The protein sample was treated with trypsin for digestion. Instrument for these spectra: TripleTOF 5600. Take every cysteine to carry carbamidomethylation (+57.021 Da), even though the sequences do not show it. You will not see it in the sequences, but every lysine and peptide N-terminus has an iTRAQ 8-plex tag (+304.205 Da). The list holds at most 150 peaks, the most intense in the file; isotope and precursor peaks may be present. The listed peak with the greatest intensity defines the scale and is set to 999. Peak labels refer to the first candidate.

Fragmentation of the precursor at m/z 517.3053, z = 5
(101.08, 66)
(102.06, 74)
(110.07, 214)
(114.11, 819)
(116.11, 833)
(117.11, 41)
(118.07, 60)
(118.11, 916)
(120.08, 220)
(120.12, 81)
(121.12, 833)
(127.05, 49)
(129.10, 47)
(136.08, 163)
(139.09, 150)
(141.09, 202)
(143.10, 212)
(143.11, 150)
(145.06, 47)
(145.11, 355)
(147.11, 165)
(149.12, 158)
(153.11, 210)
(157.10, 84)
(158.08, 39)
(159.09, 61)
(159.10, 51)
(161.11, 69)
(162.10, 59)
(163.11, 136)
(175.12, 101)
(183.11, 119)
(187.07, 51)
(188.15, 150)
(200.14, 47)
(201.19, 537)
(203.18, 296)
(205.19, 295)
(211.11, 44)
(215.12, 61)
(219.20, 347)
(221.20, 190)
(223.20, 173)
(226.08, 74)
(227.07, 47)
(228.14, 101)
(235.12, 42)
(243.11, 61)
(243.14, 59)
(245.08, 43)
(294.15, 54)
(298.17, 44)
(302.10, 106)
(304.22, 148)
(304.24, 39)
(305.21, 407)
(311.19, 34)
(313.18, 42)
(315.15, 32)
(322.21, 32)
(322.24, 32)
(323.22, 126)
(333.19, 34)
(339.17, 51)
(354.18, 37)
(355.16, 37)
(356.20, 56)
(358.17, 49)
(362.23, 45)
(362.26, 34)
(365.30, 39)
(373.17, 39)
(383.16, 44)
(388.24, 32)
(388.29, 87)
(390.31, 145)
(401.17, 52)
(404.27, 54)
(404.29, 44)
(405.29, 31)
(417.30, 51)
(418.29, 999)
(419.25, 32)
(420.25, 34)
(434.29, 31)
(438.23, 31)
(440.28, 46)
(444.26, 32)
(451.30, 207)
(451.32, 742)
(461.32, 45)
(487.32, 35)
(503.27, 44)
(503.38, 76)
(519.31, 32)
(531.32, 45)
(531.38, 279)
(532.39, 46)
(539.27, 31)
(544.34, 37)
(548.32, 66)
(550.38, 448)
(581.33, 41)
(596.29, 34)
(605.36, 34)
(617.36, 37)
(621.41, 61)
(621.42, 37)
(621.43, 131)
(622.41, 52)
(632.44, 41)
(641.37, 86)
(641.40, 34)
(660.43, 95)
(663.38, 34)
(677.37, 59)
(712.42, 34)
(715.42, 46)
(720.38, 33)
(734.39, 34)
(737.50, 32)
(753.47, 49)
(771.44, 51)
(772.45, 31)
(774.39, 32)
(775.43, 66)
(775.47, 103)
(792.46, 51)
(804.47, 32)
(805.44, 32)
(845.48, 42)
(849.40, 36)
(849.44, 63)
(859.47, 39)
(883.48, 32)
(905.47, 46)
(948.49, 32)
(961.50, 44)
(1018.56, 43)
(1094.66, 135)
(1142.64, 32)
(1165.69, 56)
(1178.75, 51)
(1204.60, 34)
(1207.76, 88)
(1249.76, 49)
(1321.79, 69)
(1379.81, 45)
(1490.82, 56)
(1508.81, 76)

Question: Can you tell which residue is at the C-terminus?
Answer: Lysine, symbol K.

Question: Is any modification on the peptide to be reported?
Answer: No modifications to list.

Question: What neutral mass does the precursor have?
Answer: Multiplying (m/z − 1.00728) by 5 gives a neutral mass of 2581.490 Da.

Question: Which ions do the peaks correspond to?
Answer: reporter ion at 114.11 | reporter ion at 116.11 | reporter ion at 117.11 | reporter ion at 118.11 | intact tag at 305.21 | internal QNL at 356.20 | a1 at 390.31 | b1 at 418.29 | y1-NH3 at 434.29 | y1 at 451.32 | a2 at 503.38 | b2 at 531.38 | y2 at 550.38 | y3 at 621.43 | a3 at 632.44 | b3 at 660.43 | b4 at 775.47 | b5 at 1207.76 | b6 at 1321.79 | b8-NH3 at 1490.82

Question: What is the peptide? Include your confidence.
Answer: LLEDKNGEVQNLAVK, strong

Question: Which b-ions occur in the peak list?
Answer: b1, b2, b3, b4, b5 and b6.

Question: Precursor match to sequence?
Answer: The m/z calculates to 517.3114, so the error is -11.8 ppm.

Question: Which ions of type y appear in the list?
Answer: y1, y2 and y3.

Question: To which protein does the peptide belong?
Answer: TATA-binding protein interacting (TIP20) domain-containing protein (CAND2, M3W9E7), residues 56 to 70; the same sequence is also encoded elsewhere (other genes: 1).